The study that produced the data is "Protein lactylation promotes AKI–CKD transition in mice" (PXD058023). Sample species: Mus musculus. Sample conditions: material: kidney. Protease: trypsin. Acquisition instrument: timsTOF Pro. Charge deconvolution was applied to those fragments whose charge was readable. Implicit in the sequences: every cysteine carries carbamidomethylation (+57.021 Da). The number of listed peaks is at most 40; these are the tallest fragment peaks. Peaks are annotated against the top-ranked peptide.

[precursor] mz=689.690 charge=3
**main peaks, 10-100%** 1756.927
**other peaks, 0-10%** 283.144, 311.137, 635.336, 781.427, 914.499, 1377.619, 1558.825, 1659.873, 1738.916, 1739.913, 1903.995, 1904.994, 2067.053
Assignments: 914.499 y6 | 1558.825 y12 | 1659.873 y13 | 1756.927 y14 | 1903.995 y15 | 635.336 y15^3+ | 311.137 b2 | 1738.916 y14-H2O | 283.144 a2 | 2067.053 prec | 1739.913 y14-H2O isotope | 1904.994 y15 isotope
Likeliest peptide: YFPTQALNFAFKDK[hydroxyisobutyryl]YK
Match probability: 0.20
Lower-ranked matches: YFPTQALNFAFK[hydroxyisobutyryl]DKYK [0.20]; anything else [0.60]